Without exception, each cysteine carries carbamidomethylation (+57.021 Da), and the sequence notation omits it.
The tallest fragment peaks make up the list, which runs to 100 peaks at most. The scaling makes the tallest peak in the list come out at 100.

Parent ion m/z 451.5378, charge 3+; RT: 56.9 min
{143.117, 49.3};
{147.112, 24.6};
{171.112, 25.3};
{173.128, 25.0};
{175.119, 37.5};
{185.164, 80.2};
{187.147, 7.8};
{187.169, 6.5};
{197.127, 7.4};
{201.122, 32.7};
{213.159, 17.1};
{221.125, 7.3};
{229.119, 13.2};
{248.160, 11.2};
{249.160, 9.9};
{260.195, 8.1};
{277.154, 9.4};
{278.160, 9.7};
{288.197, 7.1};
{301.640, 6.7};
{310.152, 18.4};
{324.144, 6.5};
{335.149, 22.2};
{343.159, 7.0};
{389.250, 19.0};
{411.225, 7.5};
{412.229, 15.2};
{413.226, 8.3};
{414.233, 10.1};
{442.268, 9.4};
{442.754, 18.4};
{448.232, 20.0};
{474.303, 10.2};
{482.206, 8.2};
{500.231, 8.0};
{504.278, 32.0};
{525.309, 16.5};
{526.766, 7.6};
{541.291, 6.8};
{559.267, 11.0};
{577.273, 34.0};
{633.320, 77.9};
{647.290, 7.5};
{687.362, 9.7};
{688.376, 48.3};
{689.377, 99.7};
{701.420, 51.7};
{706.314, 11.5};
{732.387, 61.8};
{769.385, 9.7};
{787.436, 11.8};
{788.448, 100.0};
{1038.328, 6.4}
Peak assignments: 175.119 -> y1; 335.149 -> y2; 448.232 -> y3; 577.273 -> y4; 706.314 -> y5; 647.290 -> b6; 324.144 -> b6++; 559.267 -> y4-H2O; 482.206 -> b5-H2O
Top candidate: GFHGTFEELCR
Certainty: 90%
Could also be: none close
Elemental formula: C59H85N17O18S
Monoisotopic mass: 1351.5979 Da
Share of listed intensity explained: 13%
Cleavages seen: 5 of 10
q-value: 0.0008
Measured neutral mass: 1351.592 Da
Probably co-isolated: GLVEDTLR [z=2] - 171.112 -> b2; 389.250 -> y3; 504.278 -> y4; 633.320 -> y5; 732.387 -> y6

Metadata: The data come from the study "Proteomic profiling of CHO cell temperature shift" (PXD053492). The biological source of the sample is Cricetulus griseus. The sample: strain: CHO-K1 (monoclonal antibody producing); material: cells; medium: SFM-II; treatment: 37 °C (no shift). Proteolysis: trypsin. Instrument and fragmentation method: Orbitrap Eclipse, HCD.